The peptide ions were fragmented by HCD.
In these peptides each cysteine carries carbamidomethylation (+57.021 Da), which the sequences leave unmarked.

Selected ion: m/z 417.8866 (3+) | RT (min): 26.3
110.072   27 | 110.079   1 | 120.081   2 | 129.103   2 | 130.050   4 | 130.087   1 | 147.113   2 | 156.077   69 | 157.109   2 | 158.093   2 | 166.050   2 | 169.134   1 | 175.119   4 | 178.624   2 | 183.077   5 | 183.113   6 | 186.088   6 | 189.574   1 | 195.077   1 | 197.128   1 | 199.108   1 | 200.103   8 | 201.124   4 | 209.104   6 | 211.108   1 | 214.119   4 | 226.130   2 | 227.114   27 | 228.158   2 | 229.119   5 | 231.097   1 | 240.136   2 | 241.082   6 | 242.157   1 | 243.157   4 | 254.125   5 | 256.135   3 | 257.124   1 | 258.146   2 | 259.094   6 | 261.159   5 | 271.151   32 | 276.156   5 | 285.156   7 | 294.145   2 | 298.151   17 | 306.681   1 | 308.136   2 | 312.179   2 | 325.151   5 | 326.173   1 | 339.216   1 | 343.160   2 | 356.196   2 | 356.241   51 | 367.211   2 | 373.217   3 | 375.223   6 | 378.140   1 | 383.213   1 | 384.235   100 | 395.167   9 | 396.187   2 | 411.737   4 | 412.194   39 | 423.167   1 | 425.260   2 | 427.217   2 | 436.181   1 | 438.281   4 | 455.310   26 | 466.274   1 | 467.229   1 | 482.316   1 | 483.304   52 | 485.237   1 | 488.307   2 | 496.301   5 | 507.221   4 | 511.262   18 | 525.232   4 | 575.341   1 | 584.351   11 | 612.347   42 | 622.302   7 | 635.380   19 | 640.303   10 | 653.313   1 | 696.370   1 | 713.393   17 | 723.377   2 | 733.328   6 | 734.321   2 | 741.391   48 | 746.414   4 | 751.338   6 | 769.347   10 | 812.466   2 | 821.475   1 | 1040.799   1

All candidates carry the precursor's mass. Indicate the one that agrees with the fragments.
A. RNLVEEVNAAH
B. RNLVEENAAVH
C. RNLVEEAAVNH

Candidate A. Matching the b and y ions to the spectrum gives 15 for A, 12 for B and 12 for C.

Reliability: high
Ion assignments: y1 156.077, y2 227.114, y3 298.151, y4 412.194, y5 511.262, y5^2+ 256.135, y6 640.303, y7 769.347, b2 271.151, b3 384.235, b4 483.304, b4^2+ 242.157, b5 612.347, b5^2+ 306.681, b6 741.391, y2-18 209.104, y4-17 395.167, y7-18 751.338, b2-17 254.125, b3-17 367.211, b4-17 466.274, b6-18 723.377, a2 243.157, a3 356.241, a4 455.310, a5 584.351, a6 713.393, int. NA-28 158.093, int. NA 186.088, int. VE-28 201.124, int. VE-18 211.108, int. VN 214.119, int. VE 229.119, int. EE-28 231.097, int. EE-18 241.082, int. NAA 257.124, int. EE 259.094, int. VNA 285.156, int. EVN-18 325.151, int. EVN 343.160, int. VNAA 356.196, imm H 110.072